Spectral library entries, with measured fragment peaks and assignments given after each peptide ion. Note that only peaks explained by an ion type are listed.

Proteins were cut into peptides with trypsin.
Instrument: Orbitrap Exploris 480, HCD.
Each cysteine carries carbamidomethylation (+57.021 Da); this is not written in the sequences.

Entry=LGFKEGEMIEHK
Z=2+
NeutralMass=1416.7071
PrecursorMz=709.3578
129.102[1.00] [y1-H2O]
972.445[0.50] [y8]
110.071[0.48] [immonium H]
120.081[0.40] [immonium F]
843.402[0.36] [y7]
284.171[0.35] [y2]
1134.550[0.21] [b10]
700.356[0.20] [precursor-H2O²⁺]
550.774[0.20] [y9²⁺]
652.819[0.19] [y11²⁺]
954.436[0.16] [y8-H2O]
276.171[0.15] [internal-FK]
266.161[0.15] [y2-H2O]
147.113[0.14] [y1]
1100.539[0.14] [y9]
575.324[0.13] [b5]
624.307[0.12] [y10²⁺]
413.214[0.11] [y3]
636.308[0.11] [b11²⁺]
892.422[0.08] [b8]
657.338[0.08] [y5]
1005.509[0.08] [b9]
557.309[0.07] [b5-H2O]
395.204[0.07] [y3-H2O]
267.109[0.06] [internal-EH]
761.381[0.06] [b7]
542.265[0.06] [y9-NH3²⁺]
825.392[0.05] [y7-H2O]
526.301[0.05] [y4]
446.278[0.05] [b4]
130.086[0.05] [y1-NH3]
1271.604[0.04] [b11]
171.113[0.04] [b2]
541.769[0.04] [y9-H2O²⁺]
318.183[0.04] [b3]
643.814[0.04] [y11-H2O²⁺]
786.382[0.04] [y6]
1304.624[0.03] [y11]
333.193[0.03] [internal-GFK]
462.233[0.03] [internal-GFKE]
Confidence: high, 99%

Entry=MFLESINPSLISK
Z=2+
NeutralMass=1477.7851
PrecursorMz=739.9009
120.081[1.00] [immonium F]
1087.594[0.88] [y10]
251.121[0.81] [a2]
279.116[0.70] [b2]
958.552[0.55] [y9]
644.399[0.40] [y6]
758.440[0.38] [y7]
1200.676[0.37] [y11]
544.300[0.36] [y10²⁺]
234.144[0.30] [y2]
129.102[0.28] [y1-H2O]
871.523[0.21] [y8]
147.113[0.17] [y1]
102.055[0.15] [immonium E]
392.207[0.13] [b3]
104.053[0.12] [immonium M]
731.380[0.12] [precursor-NH3²⁺]
347.230[0.12] [y3]
Confidence: high, 99%